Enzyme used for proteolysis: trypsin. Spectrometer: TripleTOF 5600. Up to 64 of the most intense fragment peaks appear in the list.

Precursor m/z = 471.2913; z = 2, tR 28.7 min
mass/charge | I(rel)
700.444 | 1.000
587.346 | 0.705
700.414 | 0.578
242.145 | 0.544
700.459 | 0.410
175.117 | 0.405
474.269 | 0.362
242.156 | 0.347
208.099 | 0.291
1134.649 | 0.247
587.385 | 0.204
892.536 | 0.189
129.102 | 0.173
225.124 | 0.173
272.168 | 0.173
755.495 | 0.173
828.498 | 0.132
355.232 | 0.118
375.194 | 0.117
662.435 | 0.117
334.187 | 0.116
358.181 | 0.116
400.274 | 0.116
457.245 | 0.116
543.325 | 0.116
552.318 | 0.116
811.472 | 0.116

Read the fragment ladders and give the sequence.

Neutral precursor mass: 940.568 Da, from m/z 471.2913 at charge 2+.

In the y series, reading runs from the C-terminus and begins at water plus a proton (19.018):
y1 175.117: +156.099 = R
y3 375.194: +200.077 = a gap, perhaps A + E, or C + P
y4 474.269: +99.075 = V
y5 587.346: +113.077 = L/I
y6 700.444: +113.098 = L/I
y7 828.498: +128.054 = Q
Between the last y ion and the whole peptide (MH+): 113.08 = L/I

b ladder, starting at 1.007 for a proton, read from the N-terminus:
b2 242.145: +241.138 = a gap, perhaps L/I + Q
b3 355.232: +113.087 = L/I

Partial sequence: LQLLV[gap 200.077]R. L is written for L/I.

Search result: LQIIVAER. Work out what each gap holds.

200.077 Da is AE, whose residues add up to 200.080.
Whole peptide: calculated 940.571 Da, measured 940.568.

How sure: 0.99
Peak annotations: y6+ at 700.44, y5+ at 587.35, b2+ at 242.15, y1+ at 175.12, y4+ at 474.27, b2-NH3+ at 225.12, y7+ at 828.50, b3+ at 355.23, y3+ at 375.19, y4-NH3+ at 457.25, y7-NH3+ at 811.47